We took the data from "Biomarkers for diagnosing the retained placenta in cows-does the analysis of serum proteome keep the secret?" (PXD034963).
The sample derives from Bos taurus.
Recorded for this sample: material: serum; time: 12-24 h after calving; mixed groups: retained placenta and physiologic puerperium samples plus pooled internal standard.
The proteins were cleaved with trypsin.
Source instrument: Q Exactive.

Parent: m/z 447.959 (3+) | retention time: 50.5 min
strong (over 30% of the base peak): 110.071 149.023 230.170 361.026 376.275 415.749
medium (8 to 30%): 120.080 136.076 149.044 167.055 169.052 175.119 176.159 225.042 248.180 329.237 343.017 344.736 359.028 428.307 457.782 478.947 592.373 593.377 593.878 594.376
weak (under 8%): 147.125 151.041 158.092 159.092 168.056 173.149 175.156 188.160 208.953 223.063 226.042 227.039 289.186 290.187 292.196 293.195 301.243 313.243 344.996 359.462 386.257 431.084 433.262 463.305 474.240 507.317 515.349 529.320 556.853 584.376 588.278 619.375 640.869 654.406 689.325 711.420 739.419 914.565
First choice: (+229.16)-VVPEGVK(+229.16)R
Probability correct: 0.90
Molecular formula: C55[13C]8H110N14[15N]2O15
Calculated mass: 1340.8546 Da
Intensity explained: 27%
Source protein: Complement component 5 (C5, A0A0F6QMJ3)
Residues: 929-936
Species: Bos taurus
Measured neutral mass: 1340.855 Da
Residues the ladder does not order: P3-E4, V6-K7
What each peak is: {"158.092": "y1-NH3", "175.119": "y1", "230.170": "cleaved tag", "301.243": "a1", "329.237": "b1", "344.736": "y4++", "428.307": "b2", "457.782": "y6++", "507.317": "y7++", "515.349": "y2-NH3", "584.376": "b7++", "654.406": "b4", "711.420": "b5", "914.565": "y6"}